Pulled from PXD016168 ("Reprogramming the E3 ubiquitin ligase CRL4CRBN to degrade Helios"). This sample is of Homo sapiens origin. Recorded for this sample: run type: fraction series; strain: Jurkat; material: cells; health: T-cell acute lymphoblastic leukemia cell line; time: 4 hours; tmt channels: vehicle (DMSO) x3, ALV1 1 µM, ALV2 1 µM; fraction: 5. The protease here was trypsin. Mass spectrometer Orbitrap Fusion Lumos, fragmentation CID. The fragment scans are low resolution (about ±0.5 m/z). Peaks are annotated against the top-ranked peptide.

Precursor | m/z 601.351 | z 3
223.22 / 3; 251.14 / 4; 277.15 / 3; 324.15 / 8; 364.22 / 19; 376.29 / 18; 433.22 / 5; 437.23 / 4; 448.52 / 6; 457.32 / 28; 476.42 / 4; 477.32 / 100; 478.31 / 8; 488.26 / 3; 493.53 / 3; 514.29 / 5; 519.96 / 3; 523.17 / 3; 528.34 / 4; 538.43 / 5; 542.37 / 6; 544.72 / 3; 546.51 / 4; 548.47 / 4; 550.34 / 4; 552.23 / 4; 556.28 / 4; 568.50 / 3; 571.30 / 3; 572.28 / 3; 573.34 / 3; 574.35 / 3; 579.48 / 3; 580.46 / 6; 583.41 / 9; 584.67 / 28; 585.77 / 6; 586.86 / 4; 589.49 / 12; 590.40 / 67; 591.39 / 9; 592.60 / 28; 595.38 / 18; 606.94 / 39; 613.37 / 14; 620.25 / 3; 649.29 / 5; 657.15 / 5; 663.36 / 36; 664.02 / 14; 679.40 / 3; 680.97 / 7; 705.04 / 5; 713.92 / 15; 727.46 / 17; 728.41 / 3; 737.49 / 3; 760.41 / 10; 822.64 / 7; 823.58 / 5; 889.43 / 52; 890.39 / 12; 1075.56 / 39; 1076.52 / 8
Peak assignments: 364.22 [y4²⁺] | 376.29 [y1] | 457.32 [y5²⁺] | 477.32 [y2] | 478.31 [y2+i] | 514.29 [b3] | 538.43 [b7²⁺] | 573.34 [y3-NH3] | 590.40 [y3] | 591.39 [y3+i] | 606.94 [b8²⁺] | 613.37 [b4] | 663.36 [b9²⁺] | 713.92 [b10²⁺] | 727.46 [y4] | 737.49 [y10²⁺] | 760.41 [b5] | 889.43 [b6] | 890.39 [b6+i] | 1075.56 [b7] | 1076.52 [b7+i]
Putative peptide: (tmt)-VNAVFEWHITK(tmt)
ID confidence: 0.99
Theoretical neutral mass: 1801.0292 Da
Bond coverage: 9 of 10
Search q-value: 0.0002
Protein match: Peroxisomal multifunctional enzyme type 2 (HSD17B4, P51659)
Organism: Homo sapiens